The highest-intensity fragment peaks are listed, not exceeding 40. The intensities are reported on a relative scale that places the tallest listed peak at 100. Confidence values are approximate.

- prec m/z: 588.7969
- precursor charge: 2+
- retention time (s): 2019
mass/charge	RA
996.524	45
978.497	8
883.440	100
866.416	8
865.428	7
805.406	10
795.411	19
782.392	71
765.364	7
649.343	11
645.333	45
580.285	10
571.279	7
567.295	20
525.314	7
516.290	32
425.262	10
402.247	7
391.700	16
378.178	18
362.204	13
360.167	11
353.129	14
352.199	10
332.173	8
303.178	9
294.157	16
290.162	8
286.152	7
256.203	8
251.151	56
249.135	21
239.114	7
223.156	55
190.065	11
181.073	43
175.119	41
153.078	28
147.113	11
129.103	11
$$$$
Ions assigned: 153.08 is a1, 175.12 is y1, 181.07 is b1, 239.11 is internal TH, 286.15 is y2-NH3, 294.16 is b2, 303.18 is y2, 352.20 is internal LTH, 391.70 is y6++, 402.25 is y3, 516.29 is y4, 580.29 is parent-NH3++, 645.33 is y5, 765.36 is y6-NH3, 782.39 is y6, 865.43 is y7-H2O, 866.42 is y7-NH3, 883.44 is y7, 996.52 is y8
First choice: (+43.01)-HLTHENVQR
Estimated confidence: 99%
Alternatives: none
Molecular formula: C48H77N19O16
Calculated mass: 1175.5796 Da
Share of listed intensity explained: 60%
Taxon: Homo sapiens
Measured neutral mass: 1175.579 Da
Order not fixed by the main ion series: none

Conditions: Species sampled: Homo sapiens. Proteins were subjected to digestion with trypsin. Which fragmentation method? HCD.